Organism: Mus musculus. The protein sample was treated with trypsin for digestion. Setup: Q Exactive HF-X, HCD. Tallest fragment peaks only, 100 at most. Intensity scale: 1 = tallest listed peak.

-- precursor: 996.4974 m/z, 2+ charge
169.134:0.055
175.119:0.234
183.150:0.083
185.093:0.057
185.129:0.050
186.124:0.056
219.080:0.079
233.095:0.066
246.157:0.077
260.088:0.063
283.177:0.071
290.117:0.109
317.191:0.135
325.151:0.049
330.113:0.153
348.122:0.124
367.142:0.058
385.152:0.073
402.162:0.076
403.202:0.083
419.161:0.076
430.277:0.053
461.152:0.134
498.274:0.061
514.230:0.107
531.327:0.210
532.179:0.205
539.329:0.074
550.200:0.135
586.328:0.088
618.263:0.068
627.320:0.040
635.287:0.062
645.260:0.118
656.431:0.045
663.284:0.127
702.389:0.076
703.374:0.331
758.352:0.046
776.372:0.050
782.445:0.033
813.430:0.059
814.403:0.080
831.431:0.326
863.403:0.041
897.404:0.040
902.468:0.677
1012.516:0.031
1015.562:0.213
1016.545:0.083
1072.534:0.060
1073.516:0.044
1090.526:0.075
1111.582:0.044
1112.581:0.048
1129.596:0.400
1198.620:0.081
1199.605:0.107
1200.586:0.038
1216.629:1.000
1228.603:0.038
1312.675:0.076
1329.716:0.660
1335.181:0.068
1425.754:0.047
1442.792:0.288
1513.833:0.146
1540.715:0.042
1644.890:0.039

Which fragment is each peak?
175.119 y1+; 185.129 int AL; 219.080 int MS; 233.095 a2+; 246.157 y2+; 290.117 int SMA; 317.191 y3+; 330.113 b3-H2O+; 348.122 b3+; 402.162 int QGDT; 403.202 int SMAL; 430.277 y4+; 461.152 b4-H2O+; 531.327 y5+; 550.200 b5+; 635.287 a6+; 663.284 b6+; 703.374 y7+; 758.352 b7-H2O+; 776.372 b7+; 814.403 y8-NH3+; 831.431 y8+; 863.403 b8+; 902.468 y9+; 1015.562 y10+; 1090.526 b10+; 1111.582 y11-H2O+; 1112.581 y11-H2O+ iso1; 1129.596 y11+; 1198.620 y12-H2O+; 1199.605 y12-NH3+; 1216.629 y12+; 1312.675 y13-NH3+; 1329.716 y13+; 1442.792 y14+; 1513.833 y15+

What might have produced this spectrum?
#1 EMSMALLSNLAQGDTLAAR (99%)

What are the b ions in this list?
b3, b5, b6, b7, b8 and b10.